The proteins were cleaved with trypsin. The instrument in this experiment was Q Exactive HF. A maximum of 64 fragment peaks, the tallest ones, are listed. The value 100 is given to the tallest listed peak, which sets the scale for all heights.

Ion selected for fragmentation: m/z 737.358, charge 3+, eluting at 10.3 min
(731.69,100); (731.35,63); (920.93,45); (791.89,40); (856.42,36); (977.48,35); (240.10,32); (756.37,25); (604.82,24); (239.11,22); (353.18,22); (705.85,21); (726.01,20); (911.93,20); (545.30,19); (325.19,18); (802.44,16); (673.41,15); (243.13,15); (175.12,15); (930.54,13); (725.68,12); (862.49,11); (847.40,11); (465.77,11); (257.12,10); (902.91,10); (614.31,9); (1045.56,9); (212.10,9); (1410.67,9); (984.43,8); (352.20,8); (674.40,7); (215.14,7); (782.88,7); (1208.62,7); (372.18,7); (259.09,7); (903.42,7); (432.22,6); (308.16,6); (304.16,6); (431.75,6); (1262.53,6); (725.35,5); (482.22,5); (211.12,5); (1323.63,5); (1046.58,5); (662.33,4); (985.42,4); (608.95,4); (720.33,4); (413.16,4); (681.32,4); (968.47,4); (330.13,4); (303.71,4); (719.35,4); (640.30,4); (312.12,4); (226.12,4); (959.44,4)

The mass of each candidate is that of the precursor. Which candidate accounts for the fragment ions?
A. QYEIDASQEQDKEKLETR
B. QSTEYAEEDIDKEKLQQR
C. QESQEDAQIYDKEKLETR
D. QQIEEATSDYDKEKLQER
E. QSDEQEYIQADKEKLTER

Candidate D, QQIEEATSDYDKEKLQER. Ion matches (b and y): 3 for A, 1 for B, 2 for C, 21 for D and 4 for E.

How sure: confident
Ions assigned: 175.12 (y(1)), 215.14 (internal-IE-CO), 239.11 (b(2)-H2O), 240.10 (b(2)-NH3), 243.13 (internal-IE), 257.12 (b(2)), 259.09 (internal-EE), 304.16 (y(2)), 352.20 (b(3)-H2O), 353.18 (b(3)-NH3), 372.18 (internal-IEE), 432.22 (y(3)), 465.77 (y(7)++), 482.22 (b(4)-NH3), 545.30 (y(4)), 604.82 (y(9)++), 662.33 (y(10)++), 673.41 (y(5)), 681.32 (b(6)-H2O), 705.85 (y(11)++), 731.35 (prec-H2O+++), 731.69 (prec-NH3+++), 756.37 (y(12)++), 782.88 (y(13)-H2O++), 791.89 (y(13)++), 802.44 (y(6)), 847.40 (y(14)-H2O++), 856.42 (y(14)++), 911.93 (y(15)-H2O++), 920.93 (y(15)++), 930.54 (y(7)), 968.47 (y(16)-H2O++), 977.48 (y(16)++), 984.43 (b(9)-H2O), 985.42 (b(9)-NH3), 1045.56 (y(8)), 1208.62 (y(9)), 1262.53 (b(11)-H2O), 1323.63 (y(10)), 1410.67 (y(11))